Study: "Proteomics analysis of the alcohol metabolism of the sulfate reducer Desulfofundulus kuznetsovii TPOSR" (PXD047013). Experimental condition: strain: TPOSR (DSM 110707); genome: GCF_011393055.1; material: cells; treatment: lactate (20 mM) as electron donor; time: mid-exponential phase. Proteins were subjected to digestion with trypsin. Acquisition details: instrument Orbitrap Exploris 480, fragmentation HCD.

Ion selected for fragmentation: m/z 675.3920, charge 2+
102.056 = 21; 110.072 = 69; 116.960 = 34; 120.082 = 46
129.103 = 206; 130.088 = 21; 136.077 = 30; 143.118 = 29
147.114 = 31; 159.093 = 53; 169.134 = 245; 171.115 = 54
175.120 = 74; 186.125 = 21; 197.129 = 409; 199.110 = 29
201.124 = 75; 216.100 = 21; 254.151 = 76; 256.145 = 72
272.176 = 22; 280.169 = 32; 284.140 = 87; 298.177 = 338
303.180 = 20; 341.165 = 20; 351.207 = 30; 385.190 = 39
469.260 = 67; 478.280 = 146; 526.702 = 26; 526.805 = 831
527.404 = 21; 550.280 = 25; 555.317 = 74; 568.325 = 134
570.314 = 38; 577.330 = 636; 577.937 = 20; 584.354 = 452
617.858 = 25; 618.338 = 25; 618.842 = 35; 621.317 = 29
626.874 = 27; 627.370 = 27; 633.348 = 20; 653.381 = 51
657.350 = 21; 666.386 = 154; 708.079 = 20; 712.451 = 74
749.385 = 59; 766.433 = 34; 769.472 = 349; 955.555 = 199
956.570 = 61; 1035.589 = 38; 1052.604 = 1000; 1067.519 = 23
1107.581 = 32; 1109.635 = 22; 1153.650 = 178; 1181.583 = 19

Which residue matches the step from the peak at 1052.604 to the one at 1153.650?
The difference is 101.046, which corresponds to threonine (T), residue mass 101.048.

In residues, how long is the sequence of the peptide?
It has 13 residues.

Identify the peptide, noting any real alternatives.
- PVTPWGKPALGAR	very high, 99%

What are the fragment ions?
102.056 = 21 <?>; 110.072 = 69 <?>; 116.960 = 34 <?>; 120.082 = 46 <?>
129.103 = 206 <?>; 130.088 = 21 <?>; 136.077 = 30 <?>; 143.118 = 29 <int LG-CO>
147.114 = 31 <?>; 159.093 = 53 <immonium W>; 169.134 = 245 <a2+>; 171.115 = 54 <int LG>
175.120 = 74 <y1+>; 186.125 = 21 <int GK>; 197.129 = 409 <b2+>; 199.110 = 29 <int TP>
201.124 = 75 <int VT>; 216.100 = 21 <?>; 254.151 = 76 <?>; 256.145 = 72 <int PW-CO>
272.176 = 22 <?>; 280.169 = 32 <b3-H2O+>; 284.140 = 87 <int PW>; 298.177 = 338 <b3+>
303.180 = 20 <y3+>; 341.165 = 20 <int PWG>; 351.207 = 30 <?>; 385.190 = 39 <int TPW>
469.260 = 67 <int PWGK>; 478.280 = 146 <y9++>; 526.702 = 26 <?>; 526.805 = 831 <y10++>
527.404 = 21 <?>; 550.280 = 25 <?>; 555.317 = 74 <?>; 568.325 = 134 <y11-H2O++>
570.314 = 38 <?>; 577.330 = 636 <y11++>; 577.937 = 20 <?>; 584.354 = 452 <y6+>
617.858 = 25 <y12-H2O++>; 618.338 = 25 <?>; 618.842 = 35 <?>; 621.317 = 29 <?>
626.874 = 27 <?>; 627.370 = 27 <?>; 633.348 = 20 <?>; 653.381 = 51 <?>
657.350 = 21 <?>; 666.386 = 154 <precursor-H2O++>; 708.079 = 20 <?>; 712.451 = 74 <y7+>
749.385 = 59 <?>; 766.433 = 34 <b7+>; 769.472 = 349 <y8+>; 955.555 = 199 <y9+>
956.570 = 61 <?>; 1035.589 = 38 <y10-NH3+>; 1052.604 = 1000 <y10+>; 1067.519 = 23 <?>
1107.581 = 32 <?>; 1109.635 = 22 <?>; 1153.650 = 178 <y11+>; 1181.583 = 19 <?>

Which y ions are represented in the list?
y1, y3, y6, y7, y8, y9, y10 and y11.

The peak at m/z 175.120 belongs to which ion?
It is y1+ at m/z 175.120: the last residue (R), charge 1+.

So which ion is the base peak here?
The ion at m/z 1052.604 is y10+, corresponding to the last 10 residues (PWGKPALGAR), charge 1+.

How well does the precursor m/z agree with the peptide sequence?
m/z (calc) = 675.3881; error = +5.8 ppm.